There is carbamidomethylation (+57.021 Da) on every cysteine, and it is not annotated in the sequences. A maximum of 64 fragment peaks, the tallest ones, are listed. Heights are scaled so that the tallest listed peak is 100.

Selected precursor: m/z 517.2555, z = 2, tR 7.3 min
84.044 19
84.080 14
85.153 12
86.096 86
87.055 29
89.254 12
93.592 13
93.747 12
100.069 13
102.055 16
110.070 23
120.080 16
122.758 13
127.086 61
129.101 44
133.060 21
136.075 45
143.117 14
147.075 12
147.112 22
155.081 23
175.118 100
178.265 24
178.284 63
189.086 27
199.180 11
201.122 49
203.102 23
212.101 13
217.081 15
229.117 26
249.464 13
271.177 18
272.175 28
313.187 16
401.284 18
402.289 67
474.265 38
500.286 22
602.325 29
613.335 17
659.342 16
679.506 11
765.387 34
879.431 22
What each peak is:
84.044  Imm-E-H2O
86.096  Imm-L/I
87.055  Imm-N
102.055  Imm-E
127.086  a2
136.075  Imm-Y
155.081  b2
175.118  y1
271.177  y2-NH3
474.265  y4
602.325  y5
765.387  y6
879.431  y7
Peptide: GPNYQEGLR
Confidence in the match: very high
Chemical formula: C44H68N14O15; Monoisotopic mass: 1032.4989 Da; Precursor error: -2.3 ppm; Intensity explained: 43%; Backbone bonds with an ion: 5 of 8; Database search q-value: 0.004; From protein: ATP-citrate synthase (ACLY, P53396); Species: Homo sapiens; Neutral mass: 1032.496 Da; Peptide ends: one end was not made by the enzyme; Order not fixed by the main ion series: G1-P2, E6-L8

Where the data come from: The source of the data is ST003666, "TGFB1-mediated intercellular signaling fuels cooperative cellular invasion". Sample source (organism): Homo sapiens. The study asks how leader and follower cell subpopulations, isolated from a collectively invading cancer cell population by image-guided selection (SaGA), communicate during cooperative invasion. Conditioned media from the two subpopulations were compared by label-free proteomics to define differences in their secreted proteins. Conditions of this sample: material: conditioned medium; strain: leader subpopulation. Proteins were proteolysed with trypsin. Tandem mass spectra were obtained on Thermo Orbitrap Fusion Lumos Tribrid by means of HCD fragmentation.